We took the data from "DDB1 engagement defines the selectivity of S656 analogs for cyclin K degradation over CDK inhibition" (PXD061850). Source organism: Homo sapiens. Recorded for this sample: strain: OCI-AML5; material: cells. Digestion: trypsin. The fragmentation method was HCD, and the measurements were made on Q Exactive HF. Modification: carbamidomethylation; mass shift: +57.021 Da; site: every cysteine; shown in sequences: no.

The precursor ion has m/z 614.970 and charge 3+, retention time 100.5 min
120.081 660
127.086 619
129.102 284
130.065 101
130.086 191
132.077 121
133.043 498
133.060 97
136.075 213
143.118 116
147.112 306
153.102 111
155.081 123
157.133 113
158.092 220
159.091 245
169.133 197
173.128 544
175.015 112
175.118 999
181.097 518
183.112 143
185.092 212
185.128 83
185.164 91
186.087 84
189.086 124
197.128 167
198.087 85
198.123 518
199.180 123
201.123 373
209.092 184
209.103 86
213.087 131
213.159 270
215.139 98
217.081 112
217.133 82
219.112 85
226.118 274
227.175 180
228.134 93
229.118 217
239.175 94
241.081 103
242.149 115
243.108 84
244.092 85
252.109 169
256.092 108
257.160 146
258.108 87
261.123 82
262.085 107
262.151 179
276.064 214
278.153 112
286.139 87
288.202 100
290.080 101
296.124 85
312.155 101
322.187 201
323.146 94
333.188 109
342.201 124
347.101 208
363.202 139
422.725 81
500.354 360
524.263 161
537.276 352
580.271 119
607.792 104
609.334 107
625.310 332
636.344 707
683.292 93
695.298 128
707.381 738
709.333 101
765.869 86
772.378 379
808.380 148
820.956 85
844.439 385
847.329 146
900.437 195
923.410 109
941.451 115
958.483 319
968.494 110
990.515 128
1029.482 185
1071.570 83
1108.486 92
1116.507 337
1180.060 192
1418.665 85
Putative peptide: (+26)-QASLADCLNHAVGFASR
Confidence: 90%
PTMs: an acetaldehyde adduct on the N-terminus | Monoisotopic mass: 1841.8843 Da | Bond coverage: 13 of 16 | Protein's organism: Homo sapiens | Order not fixed by the main ion series: A5-C7, G13-F14
What each peak is: 120.081 -> Imm-F; 127.086 -> a1; 133.043 -> Imm-C(cam); 155.081 -> b1; 158.092 -> y1-NH3; 175.118 -> y1; 198.123 -> a2; 209.092 -> b2-NH3; 226.118 -> b2; 228.134 -> int AVG; 262.151 -> y2; 296.124 -> b3-NH3; 323.146 -> int NHA; 333.188 -> y3; 347.101 -> int ADC; 422.725 -> y8 2+; 537.276 -> y5; 607.792 -> y11-NH3 2+; 636.344 -> y6; 707.381 -> y7; 709.333 -> y13 2+; 765.869 -> y14 2+; 844.439 -> y8; 941.451 -> y9-NH3; 958.483 -> y9; 1071.570 -> y10